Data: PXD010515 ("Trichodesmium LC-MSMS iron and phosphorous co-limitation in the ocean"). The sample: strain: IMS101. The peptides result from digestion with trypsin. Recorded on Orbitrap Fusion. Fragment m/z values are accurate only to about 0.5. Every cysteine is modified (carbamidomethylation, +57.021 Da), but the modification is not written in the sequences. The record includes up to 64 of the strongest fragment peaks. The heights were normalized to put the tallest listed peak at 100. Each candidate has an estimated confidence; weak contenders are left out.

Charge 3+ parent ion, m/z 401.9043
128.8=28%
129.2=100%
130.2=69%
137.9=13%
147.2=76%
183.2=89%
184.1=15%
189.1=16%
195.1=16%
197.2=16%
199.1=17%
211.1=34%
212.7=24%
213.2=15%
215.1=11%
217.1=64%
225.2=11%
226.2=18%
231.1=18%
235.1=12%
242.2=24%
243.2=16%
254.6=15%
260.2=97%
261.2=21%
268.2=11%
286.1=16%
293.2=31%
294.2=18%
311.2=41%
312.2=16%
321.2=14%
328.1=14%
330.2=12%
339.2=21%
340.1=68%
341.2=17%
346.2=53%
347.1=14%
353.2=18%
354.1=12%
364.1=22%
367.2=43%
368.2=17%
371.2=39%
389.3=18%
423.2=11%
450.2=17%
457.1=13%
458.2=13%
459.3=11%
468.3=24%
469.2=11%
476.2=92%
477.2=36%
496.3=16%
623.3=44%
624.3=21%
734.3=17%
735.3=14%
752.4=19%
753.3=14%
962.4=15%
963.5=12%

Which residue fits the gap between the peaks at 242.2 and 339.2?
The residue mass of proline (P) is 97.1, which matches the gap of 97.0.

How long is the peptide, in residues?
Its length is 10 residues.

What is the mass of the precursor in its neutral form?
Applying (m/z − 1.00728) × 3 yields 1202.691 Da.

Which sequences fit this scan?
IKPIEFSELK [0.99]

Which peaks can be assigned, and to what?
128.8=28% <unknown>
129.2=100% <y1-H2O>
130.2=69% <unknown>
137.9=13% <unknown>
147.2=76% <y1>
183.2=89% <unknown>
184.1=15% <unknown>
189.1=16% <unknown>
195.1=16% <y3^2>
197.2=16% <unknown>
199.1=17% <unknown>
211.1=34% <unknown>
212.7=24% <unknown>
213.2=15% <unknown>
215.1=11% <unknown>
217.1=64% <unknown>
225.2=11% <b2-NH3>
226.2=18% <unknown>
231.1=18% <unknown>
235.1=12% <unknown>
242.2=24% <b2>
243.2=16% <unknown>
254.6=15% <unknown>
260.2=97% <y2>
261.2=21% <unknown>
268.2=11% <unknown>
286.1=16% <unknown>
293.2=31% <unknown>
294.2=18% <unknown>
311.2=41% <a3>
312.2=16% <unknown>
321.2=14% <b3-H2O>
328.1=14% <unknown>
330.2=12% <unknown>
339.2=21% <b3>
340.1=68% <unknown>
341.2=17% <unknown>
346.2=53% <unknown>
347.1=14% <unknown>
353.2=18% <unknown>
354.1=12% <unknown>
364.1=22% <unknown>
367.2=43% <unknown>
368.2=17% <unknown>
371.2=39% <y3-H2O>
389.3=18% <y3>
423.2=11% <unknown>
450.2=17% <unknown>
457.1=13% <unknown>
458.2=13% <unknown>
459.3=11% <unknown>
468.3=24% <unknown>
469.2=11% <unknown>
476.2=92% <y4>
477.2=36% <y4 13C>
496.3=16% <unknown>
623.3=44% <y5>
624.3=21% <y5 13C>
734.3=17% <unknown>
735.3=14% <unknown>
752.4=19% <y6>
753.3=14% <unknown>
962.4=15% <y8>
963.5=12% <y8 13C>

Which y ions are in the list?
y1, y2, y3, y4, y5, y6 and y8.

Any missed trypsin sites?
No.